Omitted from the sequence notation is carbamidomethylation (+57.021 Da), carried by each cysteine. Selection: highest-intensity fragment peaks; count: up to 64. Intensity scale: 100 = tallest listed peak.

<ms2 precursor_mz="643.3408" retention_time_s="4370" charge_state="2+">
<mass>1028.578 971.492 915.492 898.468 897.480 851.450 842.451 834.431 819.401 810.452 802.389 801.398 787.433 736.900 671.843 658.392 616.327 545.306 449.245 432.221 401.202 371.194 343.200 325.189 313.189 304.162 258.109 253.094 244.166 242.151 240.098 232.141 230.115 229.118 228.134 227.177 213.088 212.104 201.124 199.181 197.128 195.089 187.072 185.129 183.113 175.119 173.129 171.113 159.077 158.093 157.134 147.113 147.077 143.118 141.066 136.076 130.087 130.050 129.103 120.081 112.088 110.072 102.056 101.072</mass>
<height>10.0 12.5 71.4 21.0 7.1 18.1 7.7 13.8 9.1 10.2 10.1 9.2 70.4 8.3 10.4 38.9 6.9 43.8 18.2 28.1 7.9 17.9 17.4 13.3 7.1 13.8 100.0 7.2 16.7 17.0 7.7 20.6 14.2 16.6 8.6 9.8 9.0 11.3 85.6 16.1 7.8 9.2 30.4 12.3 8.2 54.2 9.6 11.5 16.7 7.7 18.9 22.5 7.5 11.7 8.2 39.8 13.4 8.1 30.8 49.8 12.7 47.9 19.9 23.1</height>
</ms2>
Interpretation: ADALQEIIQER, probability 99%
PTMs: none; Mass error: -0.3 ppm; Explained intensity: 55%; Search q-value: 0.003; Species: Homo sapiens; Measured neutral mass: 1284.667 Da; Termini: one end was not made by the enzyme
Interpreted peaks: [(101.072, "Imm-Q"), (102.056, "Imm-E"), (112.088, "Imm-R-NH3"), (157.134, "internal AL-CO"), (158.093, "y1-NH3"), (159.077, "a2"), (175.119, "y1"), (185.129, "internal AL"), (187.072, "b2"), (199.181, "internal II-CO"), (227.177, "internal II"), (230.115, "a3"), (240.098, "b3-H2O"), (242.151, "internal LQ"), (258.109, "b3"), (304.162, "y2"), (313.189, "internal ALQ"), (343.200, "a4"), (371.194, "b4"), (432.221, "y3"), (449.245, "y7-H2O++"), (545.306, "y4"), (658.392, "y5"), (787.433, "y6"), (897.480, "y7-H2O"), (898.468, "y7-NH3"), (915.492, "y7"), (1028.578, "y8")]

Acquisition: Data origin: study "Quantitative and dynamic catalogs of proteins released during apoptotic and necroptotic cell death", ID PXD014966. The origin of the sample is Homo sapiens. Conditions of this sample: time: 7 h; method: label-free. Digestion: trypsin. How were the ions fragmented? By HCD.